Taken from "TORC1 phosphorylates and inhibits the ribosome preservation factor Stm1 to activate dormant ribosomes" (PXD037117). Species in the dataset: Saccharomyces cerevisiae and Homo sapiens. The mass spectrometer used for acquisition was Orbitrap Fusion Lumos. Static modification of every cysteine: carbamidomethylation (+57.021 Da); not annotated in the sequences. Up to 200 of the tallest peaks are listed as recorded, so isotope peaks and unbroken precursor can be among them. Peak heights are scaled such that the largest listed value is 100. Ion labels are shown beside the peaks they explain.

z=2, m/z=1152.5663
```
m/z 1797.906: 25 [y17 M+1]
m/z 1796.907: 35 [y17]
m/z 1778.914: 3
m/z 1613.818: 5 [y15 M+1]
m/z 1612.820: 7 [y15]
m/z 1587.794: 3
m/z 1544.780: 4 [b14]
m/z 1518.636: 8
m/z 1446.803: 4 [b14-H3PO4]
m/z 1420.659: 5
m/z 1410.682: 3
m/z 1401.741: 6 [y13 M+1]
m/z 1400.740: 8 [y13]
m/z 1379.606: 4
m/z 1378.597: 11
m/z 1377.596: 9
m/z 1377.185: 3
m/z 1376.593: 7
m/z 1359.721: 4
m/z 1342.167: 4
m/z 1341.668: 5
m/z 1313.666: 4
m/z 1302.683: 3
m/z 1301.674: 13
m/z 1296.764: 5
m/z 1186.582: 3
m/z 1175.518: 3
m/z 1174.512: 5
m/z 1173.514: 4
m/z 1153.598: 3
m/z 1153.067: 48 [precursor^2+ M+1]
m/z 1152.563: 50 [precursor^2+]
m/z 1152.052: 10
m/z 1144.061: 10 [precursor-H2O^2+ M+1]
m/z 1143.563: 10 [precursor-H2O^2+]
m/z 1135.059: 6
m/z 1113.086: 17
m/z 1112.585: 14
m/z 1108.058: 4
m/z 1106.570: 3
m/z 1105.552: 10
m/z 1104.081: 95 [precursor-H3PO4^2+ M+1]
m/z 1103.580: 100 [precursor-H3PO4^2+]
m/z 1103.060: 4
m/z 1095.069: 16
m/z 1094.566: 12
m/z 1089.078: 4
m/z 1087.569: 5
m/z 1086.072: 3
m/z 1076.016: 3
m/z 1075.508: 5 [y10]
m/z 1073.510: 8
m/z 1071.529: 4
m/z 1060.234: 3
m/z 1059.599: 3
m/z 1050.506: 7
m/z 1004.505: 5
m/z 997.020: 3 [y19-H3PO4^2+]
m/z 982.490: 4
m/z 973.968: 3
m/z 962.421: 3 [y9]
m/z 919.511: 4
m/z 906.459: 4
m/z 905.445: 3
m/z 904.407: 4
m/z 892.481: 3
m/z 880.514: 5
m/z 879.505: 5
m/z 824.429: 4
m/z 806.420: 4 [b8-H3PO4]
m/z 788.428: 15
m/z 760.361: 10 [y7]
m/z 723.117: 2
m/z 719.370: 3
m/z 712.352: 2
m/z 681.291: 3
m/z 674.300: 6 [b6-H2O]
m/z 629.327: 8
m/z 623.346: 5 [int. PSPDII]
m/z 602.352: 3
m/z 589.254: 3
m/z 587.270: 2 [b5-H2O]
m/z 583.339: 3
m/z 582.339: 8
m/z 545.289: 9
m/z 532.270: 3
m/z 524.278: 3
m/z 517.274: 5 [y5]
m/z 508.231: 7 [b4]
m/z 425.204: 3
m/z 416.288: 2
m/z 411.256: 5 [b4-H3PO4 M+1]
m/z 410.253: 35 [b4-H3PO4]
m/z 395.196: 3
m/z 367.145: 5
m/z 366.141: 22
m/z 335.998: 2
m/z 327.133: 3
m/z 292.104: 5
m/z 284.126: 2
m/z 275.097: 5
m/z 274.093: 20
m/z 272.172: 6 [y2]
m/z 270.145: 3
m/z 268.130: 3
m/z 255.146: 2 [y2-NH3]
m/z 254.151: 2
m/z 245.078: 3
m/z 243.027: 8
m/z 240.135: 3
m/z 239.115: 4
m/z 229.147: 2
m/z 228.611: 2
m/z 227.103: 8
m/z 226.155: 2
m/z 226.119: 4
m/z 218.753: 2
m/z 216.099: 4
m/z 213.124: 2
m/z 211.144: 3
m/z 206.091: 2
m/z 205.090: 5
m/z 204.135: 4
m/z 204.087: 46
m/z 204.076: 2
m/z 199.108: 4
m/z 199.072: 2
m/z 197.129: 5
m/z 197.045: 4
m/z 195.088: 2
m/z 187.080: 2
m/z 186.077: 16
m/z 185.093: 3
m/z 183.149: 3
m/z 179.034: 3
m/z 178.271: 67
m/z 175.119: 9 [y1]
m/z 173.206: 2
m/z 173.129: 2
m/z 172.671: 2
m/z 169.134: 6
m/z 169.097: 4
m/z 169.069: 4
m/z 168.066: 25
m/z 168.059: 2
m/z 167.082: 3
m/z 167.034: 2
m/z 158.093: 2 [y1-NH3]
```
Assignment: GRLT[Phospho]PSPDIIVLSDNEASSPR (0.99)
Formula: C94H159N28O37P | Calculated monoisotopic mass: 2303.1159 Da | Precursor error: +1.0 ppm | Cleavages seen: 9 of 20 | Precursor neutral mass: 2303.118 Da | Order not shown by the fragments: G1-T4, P5-S6, P7-D8, I9-V11, S13-D14, N15-E16, A17-S19